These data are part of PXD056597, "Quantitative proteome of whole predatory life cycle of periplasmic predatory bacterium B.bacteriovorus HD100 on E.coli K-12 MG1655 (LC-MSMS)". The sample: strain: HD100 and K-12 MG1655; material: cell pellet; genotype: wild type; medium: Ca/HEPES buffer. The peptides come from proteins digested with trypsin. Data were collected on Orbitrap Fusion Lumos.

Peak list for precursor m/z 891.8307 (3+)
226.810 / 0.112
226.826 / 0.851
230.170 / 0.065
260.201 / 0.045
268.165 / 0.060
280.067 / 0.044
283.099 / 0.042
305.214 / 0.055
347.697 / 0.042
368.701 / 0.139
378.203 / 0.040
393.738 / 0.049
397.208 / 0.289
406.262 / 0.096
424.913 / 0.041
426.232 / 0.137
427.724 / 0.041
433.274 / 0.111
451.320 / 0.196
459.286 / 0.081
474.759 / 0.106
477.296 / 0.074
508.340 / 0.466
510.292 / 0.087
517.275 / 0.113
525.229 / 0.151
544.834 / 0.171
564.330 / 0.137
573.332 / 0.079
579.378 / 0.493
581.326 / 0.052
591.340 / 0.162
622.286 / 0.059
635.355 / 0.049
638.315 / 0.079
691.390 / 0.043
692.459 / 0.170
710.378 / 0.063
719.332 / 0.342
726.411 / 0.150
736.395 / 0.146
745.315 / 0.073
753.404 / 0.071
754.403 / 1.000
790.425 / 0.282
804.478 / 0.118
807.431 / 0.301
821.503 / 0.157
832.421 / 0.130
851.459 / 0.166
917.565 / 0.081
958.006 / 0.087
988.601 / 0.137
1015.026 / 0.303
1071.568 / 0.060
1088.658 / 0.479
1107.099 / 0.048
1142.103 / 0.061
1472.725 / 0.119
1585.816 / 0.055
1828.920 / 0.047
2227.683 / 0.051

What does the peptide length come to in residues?
It contains 21 residues.

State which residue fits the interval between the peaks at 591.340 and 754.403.
Spacing 163.063 -> tyrosine (Y), residue mass 163.063.

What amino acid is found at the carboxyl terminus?
Lysine [K].

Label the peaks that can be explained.
b4 at 754.40; y3 at 579.38; y8 at 1088.66; y2 at 508.34; internal-PGLE at 397.21; y1 at 451.32; y8^2+ at 544.83; y4 at 692.46; b5 at 851.46; b3 at 591.34; y5 at 821.50; internal-PPGASD at 525.23; a4 at 726.41; b4-H2O at 736.40; b12 at 1472.73; y5-NH3 at 804.48; internal-PPPPGA at 517.28; b1 at 433.27; internal-PGLEI at 510.29; y6-NH3 at 917.57; y6-NH3^2+ at 459.29; b3-H2O at 573.33; internal-IPG at 268.17; b13 at 1585.82; tag ion at 305.21; internal-PGLEIA at 581.33

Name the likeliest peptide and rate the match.
1) (tmtpro)-QGTYPPPPGASDIPGLEIAGK(tmtpro)	0.99

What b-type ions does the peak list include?
b1, b3, b4, b5, b12 and b13.